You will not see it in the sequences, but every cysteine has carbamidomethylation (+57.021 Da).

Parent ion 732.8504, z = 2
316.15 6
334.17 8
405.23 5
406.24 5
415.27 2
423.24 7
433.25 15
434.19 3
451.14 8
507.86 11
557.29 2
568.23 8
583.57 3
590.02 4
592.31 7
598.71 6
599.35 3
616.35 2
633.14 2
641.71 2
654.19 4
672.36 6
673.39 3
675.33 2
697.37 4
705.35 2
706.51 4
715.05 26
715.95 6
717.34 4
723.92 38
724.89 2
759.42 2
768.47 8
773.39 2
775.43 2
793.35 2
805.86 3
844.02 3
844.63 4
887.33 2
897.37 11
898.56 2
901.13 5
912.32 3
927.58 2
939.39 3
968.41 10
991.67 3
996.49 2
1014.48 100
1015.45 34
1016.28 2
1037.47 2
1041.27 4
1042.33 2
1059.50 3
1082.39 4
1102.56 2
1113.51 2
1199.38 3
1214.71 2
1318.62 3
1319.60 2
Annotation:
406.24 y4
568.23 b6
592.31 y11++
654.19 y6
697.37 b7
723.92 precursor-H2O++
768.47 y7
793.35 b8-H2O
897.37 y8
898.56 y8 isotope
912.32 b9
968.41 y9
1059.50 b10
1318.62 b13
1319.60 b13 isotope
Leading candidate: [Gln->pyro-Glu]-QAVTNAENTFSATK
Probability: 99%
Next best: -
Theoretical neutral mass: 1463.6892 Da; Mass error: -2.0 ppm; Cleavages seen: 8 of 13; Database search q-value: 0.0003; Measured neutral mass: 1463.686 Da; Order taken from the database: Q1-V3, T4-N5, S11-T13

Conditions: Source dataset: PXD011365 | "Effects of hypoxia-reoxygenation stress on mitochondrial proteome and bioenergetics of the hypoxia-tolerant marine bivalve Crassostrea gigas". Taxon: Magallana gigas. The sample: material: gill mitochondria; extract: phosphoprotein-enriched mitochondrial proteins. The protease here was trypsin. Precursor fragmentation: CID. Low-resolution MS/MS; allow 0.5 m/z on fragment masses.